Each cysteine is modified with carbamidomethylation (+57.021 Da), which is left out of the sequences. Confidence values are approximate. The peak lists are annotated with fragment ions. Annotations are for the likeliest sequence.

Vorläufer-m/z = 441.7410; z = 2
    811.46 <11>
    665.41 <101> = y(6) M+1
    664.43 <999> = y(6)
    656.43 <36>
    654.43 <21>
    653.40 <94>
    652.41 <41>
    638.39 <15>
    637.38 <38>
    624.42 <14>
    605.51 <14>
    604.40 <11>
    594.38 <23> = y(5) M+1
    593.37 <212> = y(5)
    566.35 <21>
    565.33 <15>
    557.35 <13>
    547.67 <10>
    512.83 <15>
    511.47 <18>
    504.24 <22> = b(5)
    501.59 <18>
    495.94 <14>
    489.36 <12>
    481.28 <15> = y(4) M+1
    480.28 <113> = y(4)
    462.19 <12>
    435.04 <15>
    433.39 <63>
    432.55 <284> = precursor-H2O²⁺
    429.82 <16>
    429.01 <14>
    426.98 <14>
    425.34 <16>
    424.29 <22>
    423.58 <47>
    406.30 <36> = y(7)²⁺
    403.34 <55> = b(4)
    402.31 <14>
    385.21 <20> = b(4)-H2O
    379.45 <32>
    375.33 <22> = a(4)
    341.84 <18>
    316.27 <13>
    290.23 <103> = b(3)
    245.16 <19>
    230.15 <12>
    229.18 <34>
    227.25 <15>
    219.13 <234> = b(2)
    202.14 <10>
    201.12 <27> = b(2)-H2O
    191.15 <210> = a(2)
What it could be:
- AFALTTMK [0.99]
Modified residues: none
Explained intensity: 75%
Stretches of unproven order: T6-K8

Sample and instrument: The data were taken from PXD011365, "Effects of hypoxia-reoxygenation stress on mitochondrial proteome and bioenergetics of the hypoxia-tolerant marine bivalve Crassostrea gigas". The analysed material came from Magallana gigas. Sample details: material: gill mitochondria; extract: phosphoprotein-enriched mitochondrial proteins. Enzymatic digestion was performed using trypsin. Fragment m/z values are accurate only to about 0.5.